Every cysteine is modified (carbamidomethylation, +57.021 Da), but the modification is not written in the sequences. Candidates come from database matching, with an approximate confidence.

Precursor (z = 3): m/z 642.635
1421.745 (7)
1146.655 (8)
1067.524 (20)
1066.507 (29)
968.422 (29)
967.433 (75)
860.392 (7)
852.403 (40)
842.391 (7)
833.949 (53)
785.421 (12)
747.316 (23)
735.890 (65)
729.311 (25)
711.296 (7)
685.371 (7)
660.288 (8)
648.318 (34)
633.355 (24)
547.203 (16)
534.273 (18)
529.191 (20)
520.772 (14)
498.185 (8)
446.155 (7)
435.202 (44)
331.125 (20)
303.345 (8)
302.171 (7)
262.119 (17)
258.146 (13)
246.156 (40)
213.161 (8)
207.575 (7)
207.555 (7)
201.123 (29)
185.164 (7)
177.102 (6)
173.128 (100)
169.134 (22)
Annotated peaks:
  435.202 y_3 +CQK
  534.273 y_4 +V
  648.318 y_5 +N
  852.403 y_7 +GF
  967.433 y_8 +D
  1066.507 y_9 +V
  201.123 b_2 +TV
  302.171 b_3 +T
  747.316 b_8
  860.392 b_9 +I
  258.146 y_2-17
  729.311 b_8-18
  842.391 b_9-18
  173.128 a_2
  185.164 int(IV-28)
  213.161 int(IV)
  262.119 int(FN)
  331.125 int(TGGD)
Likeliest peptide: TVTGGDSEIVDGFNVCQK [0.99]
Elemental formula: C80H128N22O31S
Theoretical neutral mass: 1924.8837 Da
Bond coverage: 9 of 17
From protein: Gamma-butyrobetaine dioxygenase (BBOX1, O75936)
Protein positions: 223-240
Organism: Homo sapiens
Specificity: one end was not made by the enzyme
Order not fixed by the main ion series: T1-V2, G4-E8, G12-F13, C16-K18

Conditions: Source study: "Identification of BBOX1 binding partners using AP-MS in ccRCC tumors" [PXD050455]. The biological material was derived from Homo sapiens. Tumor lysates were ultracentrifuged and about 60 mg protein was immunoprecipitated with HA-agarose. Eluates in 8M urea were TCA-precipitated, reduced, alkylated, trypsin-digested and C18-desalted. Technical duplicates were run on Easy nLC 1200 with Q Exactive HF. Protease for the digest: trypsin. MS2 spectra: HCD, acquired on Q Exactive HF.